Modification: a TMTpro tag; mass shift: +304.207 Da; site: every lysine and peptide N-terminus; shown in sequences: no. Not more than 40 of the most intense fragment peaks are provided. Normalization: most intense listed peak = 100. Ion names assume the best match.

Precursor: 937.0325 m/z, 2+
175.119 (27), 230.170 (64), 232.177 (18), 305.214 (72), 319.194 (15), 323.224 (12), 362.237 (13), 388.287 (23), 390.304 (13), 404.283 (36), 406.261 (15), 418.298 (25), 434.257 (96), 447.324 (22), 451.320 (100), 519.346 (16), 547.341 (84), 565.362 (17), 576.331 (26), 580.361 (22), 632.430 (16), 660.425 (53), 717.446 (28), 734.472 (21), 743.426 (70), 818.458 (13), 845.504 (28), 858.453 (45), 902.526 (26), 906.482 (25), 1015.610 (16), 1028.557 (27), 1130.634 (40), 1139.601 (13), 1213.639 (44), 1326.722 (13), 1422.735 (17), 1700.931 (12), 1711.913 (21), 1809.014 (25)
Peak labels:
  305.214 cleaved tag
  406.261 a1
  434.257 b1
  451.320 y1
  519.346 a2
  547.341 b2
  580.361 y2
  632.430 a3
  660.425 b3
  717.446 b4
  743.426 y3
  845.504 b5
  858.453 y4
  902.526 b6
  1015.610 b7
  1028.557 y6
  1130.634 b8
  1213.639 y8
  1326.722 y9
  1422.735 b10
Peptide call: ELLGQGIDYEK
ID confidence: near certain
Other contenders: n/a
Bonds covered: 10 of 10; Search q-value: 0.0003; Species: Mus musculus; Measured neutral mass: 1872.050 Da

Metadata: Species sampled: Mus musculus. The proteins underwent trypsin digestion. What were the spectra measured on? Orbitrap Fusion Lumos.